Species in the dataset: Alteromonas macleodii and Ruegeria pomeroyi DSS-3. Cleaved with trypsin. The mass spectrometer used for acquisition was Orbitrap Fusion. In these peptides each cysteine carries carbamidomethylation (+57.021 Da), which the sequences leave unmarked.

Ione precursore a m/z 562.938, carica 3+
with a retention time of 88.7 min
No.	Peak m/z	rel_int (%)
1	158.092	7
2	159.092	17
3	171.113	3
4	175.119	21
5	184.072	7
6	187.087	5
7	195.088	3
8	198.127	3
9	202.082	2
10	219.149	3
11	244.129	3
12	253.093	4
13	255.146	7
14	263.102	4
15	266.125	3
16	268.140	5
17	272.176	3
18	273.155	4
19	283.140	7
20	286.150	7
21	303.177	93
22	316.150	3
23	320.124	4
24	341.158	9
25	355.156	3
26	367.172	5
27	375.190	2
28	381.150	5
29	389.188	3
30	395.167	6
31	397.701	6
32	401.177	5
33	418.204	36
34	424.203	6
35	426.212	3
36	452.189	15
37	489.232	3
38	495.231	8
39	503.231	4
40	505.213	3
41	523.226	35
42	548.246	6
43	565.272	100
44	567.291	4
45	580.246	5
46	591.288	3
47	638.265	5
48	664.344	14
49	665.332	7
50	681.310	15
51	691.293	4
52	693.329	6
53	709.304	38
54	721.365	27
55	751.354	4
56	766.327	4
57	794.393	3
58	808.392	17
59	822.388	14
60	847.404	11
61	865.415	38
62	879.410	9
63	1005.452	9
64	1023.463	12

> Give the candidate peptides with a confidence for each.
AADHGAWLGSGVFDGAR, probability 99%

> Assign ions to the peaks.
[(158.092, "y1-NH3+"), (159.092, "imm. W"), (171.113, "int LG"), (175.119, "y1+"), (184.072, "int GSG-H2O"), (195.088, "int HG"), (202.082, "int GSG"), (244.129, "int SGV"), (253.093, "int DH"), (263.102, "int FD"), (266.125, "int HGA"), (283.140, "y5++"), (286.150, "y3-NH3+"), (303.177, "y3+"), (320.124, "int FDG"), (355.156, "b7++"), (367.172, "a4+"), (381.150, "int ADHG"), (395.167, "b4+"), (401.177, "y4-NH3+"), (418.204, "y4+"), (424.203, "y9-H2O++"), (452.189, "b5+"), (495.231, "a6+"), (503.231, "b11-H2O++"), (505.213, "b6-H2O+"), (523.226, "b6+"), (548.246, "y5-NH3+"), (565.272, "y5+"), (664.344, "y6+"), (681.310, "a7+"), (691.293, "b7-H2O+"), (709.304, "b7+"), (721.365, "y7+"), (794.393, "a8+"), (808.392, "y8+"), (822.388, "b8+"), (847.404, "y9-H2O+"), (865.415, "y9+"), (879.410, "b9+"), (1005.452, "b11-H2O+"), (1023.463, "b11+")]

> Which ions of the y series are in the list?
y1, y3, y4, y5, y6, y7, y8 and y9.

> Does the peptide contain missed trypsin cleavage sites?
It has none.

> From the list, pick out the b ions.
b4, b5, b6, b7, b8, b9 and b11.

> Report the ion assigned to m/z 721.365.
m/z 721.365 corresponds to y7+, i.e. the last 7 residues (GVFDGAR), charge 1+.